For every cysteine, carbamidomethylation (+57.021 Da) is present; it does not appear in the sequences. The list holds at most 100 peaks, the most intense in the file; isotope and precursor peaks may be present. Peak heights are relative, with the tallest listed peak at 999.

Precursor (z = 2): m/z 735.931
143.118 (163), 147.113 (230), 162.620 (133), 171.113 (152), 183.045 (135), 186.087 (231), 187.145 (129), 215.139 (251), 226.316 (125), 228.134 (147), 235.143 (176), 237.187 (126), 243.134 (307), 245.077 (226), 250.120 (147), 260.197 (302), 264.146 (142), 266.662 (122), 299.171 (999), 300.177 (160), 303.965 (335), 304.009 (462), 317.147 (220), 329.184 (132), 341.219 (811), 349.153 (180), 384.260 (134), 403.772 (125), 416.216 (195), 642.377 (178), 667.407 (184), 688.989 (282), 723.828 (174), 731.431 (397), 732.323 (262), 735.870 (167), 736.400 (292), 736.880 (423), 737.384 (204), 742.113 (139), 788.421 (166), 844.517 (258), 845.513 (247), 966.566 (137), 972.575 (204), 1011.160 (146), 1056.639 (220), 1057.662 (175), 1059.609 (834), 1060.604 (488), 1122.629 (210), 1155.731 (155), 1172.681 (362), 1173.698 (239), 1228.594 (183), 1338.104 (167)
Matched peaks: y_1 +K (147.11), y_2 +L (260.20), y_6 (731.43), y_7 +L (844.52), y_8 +Q (972.58), y_9 +S (1059.61), y_10 +L (1172.68), b_2 +IG (171.11), b_3 +Q (299.17), a_2 (143.12), QLS internal (329.18), b_3 M+1 (300.18), y_7 M+1 (845.51), y_9 M+1 (1060.60)
Proposed peptides:
- IGQLSQLTQLELK	99%
Modified residues: none
Formula: C65H115N17O21
Theoretical neutral mass: 1469.8453 Da
Bond coverage: 8 of 12
Organism: Bos taurus
Neutral mass: 1469.847 Da

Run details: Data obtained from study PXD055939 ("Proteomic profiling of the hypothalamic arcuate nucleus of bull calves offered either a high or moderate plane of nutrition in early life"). The sample material stems from Bos taurus. Experimental condition: material: hypothalamic arcuate nucleus. Protease: trypsin. Run on Q Exactive HF, fragmented with HCD.